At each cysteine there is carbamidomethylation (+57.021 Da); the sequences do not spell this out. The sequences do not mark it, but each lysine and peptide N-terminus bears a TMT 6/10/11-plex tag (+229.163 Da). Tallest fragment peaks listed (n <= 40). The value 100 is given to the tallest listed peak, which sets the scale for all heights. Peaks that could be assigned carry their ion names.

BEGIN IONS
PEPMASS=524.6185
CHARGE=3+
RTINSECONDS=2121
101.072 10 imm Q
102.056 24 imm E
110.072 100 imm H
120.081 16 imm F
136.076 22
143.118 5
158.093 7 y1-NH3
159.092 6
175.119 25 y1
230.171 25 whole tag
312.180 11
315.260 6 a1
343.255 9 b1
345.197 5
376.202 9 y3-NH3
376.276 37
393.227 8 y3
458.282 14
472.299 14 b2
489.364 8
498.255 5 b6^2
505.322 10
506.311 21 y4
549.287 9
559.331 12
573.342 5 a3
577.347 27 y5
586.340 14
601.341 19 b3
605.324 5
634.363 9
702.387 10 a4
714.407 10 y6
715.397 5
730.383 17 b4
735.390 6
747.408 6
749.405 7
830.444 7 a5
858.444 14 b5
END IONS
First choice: LEEEQHALFAR
Probability correct: 99%
Also possible: none
Modifications: only the fixed ones
Calculated mass: 1570.8306 Da
Error: +1.9 ppm
Share of listed intensity explained: 67%
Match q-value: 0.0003
Protein: Isoform 4 of Inhibitor of nuclear factor kappa-B kinase-interacting protein (IKBIP, Q70UQ0-4)
Species: Homo sapiens
Order taken from the database: F9-A10

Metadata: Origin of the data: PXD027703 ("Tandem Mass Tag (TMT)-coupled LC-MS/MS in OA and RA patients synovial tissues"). The sample comes from Homo sapiens. Sample conditions: run type: fraction series; material: synovial tissue; mixed groups: rheumatoid arthritis pools and osteoarthritis pools; extract: high pH reversed-phase peptide fraction. The enzyme used for digestion was trypsin. Acquired on Q Exactive with HCD.